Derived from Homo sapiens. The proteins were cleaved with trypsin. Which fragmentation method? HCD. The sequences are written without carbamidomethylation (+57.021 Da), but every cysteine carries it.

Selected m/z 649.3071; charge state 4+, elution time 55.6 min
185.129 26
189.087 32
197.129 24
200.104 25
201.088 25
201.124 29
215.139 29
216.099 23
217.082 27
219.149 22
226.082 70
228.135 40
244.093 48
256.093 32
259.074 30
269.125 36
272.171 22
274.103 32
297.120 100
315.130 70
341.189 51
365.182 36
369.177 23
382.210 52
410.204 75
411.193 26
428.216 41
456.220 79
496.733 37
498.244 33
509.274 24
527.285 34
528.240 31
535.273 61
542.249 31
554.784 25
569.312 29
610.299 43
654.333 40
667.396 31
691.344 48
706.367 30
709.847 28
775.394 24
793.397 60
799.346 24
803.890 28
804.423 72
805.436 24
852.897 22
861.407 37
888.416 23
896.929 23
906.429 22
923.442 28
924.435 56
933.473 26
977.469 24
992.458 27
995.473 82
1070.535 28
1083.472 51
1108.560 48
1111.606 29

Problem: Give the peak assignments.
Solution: 341.189 = y3 +GHK, 456.220 = y4 +N[Deamidated], 569.312 = y5 +L, 706.367 = y6 +H, 793.397 = y7 +S, 924.435 = y8 +M, 995.473 = y9 +A, 498.244 = y9++, 1108.560 = y10 +L, 554.784 = y10++, 654.333 = y12++ +AQ, 775.394 = y14++ +NQ, 803.890 = y15++ +G, 861.407 = y16++ +D, 896.929 = y17++ +A, 244.093 = b2 +EN, 315.130 = b3 +A, 428.216 = b4 +L, 527.285 = b5 +V, 906.429 = y8-H2O, 977.469 = y9-H2O, 610.299 = y11-NH3++, 709.847 = y13-NH3++, 852.897 = y16-NH3++, 888.416 = y17-NH3++, 226.082 = b2-H2O, 297.120 = b3-H2O, 410.204 = b4-H2O, 411.193 = b4-NH3, 509.274 = b5-H2O, 216.099 = a2, 185.129 = internal AL, 200.104 = internal QA, 228.135 = internal VQ

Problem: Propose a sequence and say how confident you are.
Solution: ENALVQM[Oxidation]ADGNQAQLAMSHLN[Deamidated]GHK
ID confidence: near certain
Not ruled out: -

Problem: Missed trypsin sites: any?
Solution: No site was missed.

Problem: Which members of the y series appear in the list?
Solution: y3, y4, y5, y6, y7, y8, y9, y10, y12, y14, y15, y16 and y17.